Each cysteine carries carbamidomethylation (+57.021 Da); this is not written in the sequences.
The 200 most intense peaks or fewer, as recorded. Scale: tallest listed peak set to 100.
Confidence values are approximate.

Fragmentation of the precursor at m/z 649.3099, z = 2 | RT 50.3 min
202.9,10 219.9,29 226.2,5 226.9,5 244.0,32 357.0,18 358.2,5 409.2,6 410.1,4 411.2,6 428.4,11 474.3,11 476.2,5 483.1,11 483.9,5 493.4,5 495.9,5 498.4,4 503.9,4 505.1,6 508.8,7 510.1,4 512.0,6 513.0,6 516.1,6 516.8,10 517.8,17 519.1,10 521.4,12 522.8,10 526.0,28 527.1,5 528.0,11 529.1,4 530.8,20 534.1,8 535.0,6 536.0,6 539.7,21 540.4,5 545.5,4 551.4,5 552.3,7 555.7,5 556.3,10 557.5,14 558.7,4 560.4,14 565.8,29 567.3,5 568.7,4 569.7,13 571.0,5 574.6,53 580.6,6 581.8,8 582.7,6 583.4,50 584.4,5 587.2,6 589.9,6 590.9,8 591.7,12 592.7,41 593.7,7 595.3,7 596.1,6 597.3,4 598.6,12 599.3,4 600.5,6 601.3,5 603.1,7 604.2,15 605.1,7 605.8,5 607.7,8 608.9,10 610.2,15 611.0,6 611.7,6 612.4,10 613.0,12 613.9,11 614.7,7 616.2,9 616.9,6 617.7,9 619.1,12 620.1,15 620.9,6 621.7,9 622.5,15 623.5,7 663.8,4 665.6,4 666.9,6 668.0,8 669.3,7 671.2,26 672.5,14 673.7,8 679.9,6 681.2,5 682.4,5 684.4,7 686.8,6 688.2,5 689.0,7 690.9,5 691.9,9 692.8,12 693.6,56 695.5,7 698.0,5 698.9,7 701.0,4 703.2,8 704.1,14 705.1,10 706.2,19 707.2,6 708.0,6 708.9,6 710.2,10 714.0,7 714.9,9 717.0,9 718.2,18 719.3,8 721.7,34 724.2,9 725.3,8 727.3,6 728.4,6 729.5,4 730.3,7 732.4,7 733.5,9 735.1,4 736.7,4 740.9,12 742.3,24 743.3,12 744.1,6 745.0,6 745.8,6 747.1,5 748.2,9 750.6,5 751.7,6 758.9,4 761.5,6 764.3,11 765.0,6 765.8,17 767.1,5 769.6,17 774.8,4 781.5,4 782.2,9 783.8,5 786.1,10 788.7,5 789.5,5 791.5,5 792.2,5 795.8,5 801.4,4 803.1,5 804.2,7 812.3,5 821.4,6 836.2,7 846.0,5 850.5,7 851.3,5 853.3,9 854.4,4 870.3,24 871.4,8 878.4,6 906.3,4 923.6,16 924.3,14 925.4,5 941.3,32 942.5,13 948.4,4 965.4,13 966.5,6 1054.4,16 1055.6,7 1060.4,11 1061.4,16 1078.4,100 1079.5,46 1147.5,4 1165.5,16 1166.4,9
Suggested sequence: DQLAQAHNSISN - 0.99
Modifications: none; Theoretical neutral mass: 1296.6058 Da; Share of listed intensity explained: 30%; From protein: Putative coatomer subunit alpha (SPBPJ4664.04, Q96WV5); Species: Schizosaccharomyces pombe; Measured neutral mass: 1296.605 Da; Order not fixed by the main ion series: none
Fragment annotation:
y(2)	219.9
y(5)	534.1
y(6)	671.2
y(7)	742.3
y(8)	870.3
y(9)	941.3
y(10)	1054.4
y(11)++	591.7
b(2)	244.0
b(3)	357.0
b(5)	556.3
b(7)	764.3
b(8)	878.4
b(9)	965.4
b(10)	1078.4
b(11)	1165.5
b(11)++	583.4
y(2)-NH3	202.9
y(7)-H2O	724.2
y(8)-NH3	853.3
y(9)-NH3	924.3
b(4)-NH3	411.2
b(6)-NH3	610.2
b(10)-H2O	1060.4
b(10)-NH3	1061.4
b(11)-H2O	1147.5
b(3) M+1	358.2
b(6)-NH3 M+1	611.0
y(7) M+1	743.3
y(8)-NH3 M+1	854.4
y(8) M+1	871.4
y(9)-NH3 M+1	925.4
b(9) M+1	966.5
y(10) M+1	1055.6
b(10) M+1	1079.5
b(11) M+1	1166.4

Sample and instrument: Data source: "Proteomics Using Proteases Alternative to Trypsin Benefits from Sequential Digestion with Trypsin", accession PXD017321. Biological source: Schizosaccharomyces pombe OY26. Sample conditions: strain: oy26; material: whole cell lysate; extract: in-gel digest with AspN. The digestion used Asp-N. MS2 spectra: CID, acquired on LTQ Orbitrap Elite. Fragment m/z values are accurate only to about 0.5.